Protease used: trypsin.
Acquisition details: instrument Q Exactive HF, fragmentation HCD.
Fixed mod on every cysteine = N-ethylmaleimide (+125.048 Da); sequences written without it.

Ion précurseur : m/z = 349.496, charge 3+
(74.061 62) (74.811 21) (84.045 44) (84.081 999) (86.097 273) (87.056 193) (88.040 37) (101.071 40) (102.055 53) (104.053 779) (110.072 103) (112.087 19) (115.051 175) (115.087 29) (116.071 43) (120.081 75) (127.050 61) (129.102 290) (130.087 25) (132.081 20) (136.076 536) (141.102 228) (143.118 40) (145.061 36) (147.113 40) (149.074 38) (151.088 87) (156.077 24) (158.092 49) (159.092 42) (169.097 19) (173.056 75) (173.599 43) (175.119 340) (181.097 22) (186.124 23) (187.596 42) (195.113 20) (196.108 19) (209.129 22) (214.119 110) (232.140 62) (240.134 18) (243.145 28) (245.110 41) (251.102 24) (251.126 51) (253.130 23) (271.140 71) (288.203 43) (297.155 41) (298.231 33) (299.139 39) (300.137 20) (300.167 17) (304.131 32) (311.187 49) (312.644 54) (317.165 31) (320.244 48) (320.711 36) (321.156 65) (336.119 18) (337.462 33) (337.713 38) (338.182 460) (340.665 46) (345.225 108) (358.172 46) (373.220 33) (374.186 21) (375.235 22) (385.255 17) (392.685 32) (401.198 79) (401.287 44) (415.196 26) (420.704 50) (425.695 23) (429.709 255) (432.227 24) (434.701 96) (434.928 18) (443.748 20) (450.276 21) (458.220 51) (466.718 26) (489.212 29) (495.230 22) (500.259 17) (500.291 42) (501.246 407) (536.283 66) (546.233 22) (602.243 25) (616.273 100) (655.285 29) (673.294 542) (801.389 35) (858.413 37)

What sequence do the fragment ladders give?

The neutral mass of the precursor (m/z 349.496, 3+) is 1045.466 Da.

With water plus a proton (19.018) as the starting point, the y ladder from the C-terminus reads:
y1 175.119: +156.101 = R
y2 338.182: +163.063 = Y
y3 501.246: +163.064 = Y
y4 616.273: +115.027 = D
y5 673.294: +57.021 = G
MH+ exceeds the last y ion by 373.18, corresponding to unidentified residues

From a start of one proton (1.007), the b ions read from the N-terminal end:
b ion 374.186: +373.179 = unidentified residues
b ion 546.233: +172.047 = a gap consistent with D + G
The last b ion falls 482.23 short of MH+ minus water, which corresponds to unidentified residues

These singly charged ions give only part of the sequence: [373.179]GDYYR.

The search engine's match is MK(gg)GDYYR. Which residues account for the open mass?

373.179 Da is MK(gg), whose residues add up to 373.178.
The peptide's calculated mass is 1045.465 Da.

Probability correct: 99%
Fragment matches:
mz,ion
104.053,Imm-M
673.294,y5
136.076,Imm-Y
338.182,y2
501.246,y3
175.119,y1
616.273,y4
321.156,y2-NH3
458.220,y6 2+
251.126,y3 2+
158.092,y1-NH3
187.596,b2 2+
88.040,Imm-D
655.285,y5-H2O
415.196,K(gg)GD internal
546.233,b4
374.186,b2
112.087,Imm-R-NH3
336.119,GDY internal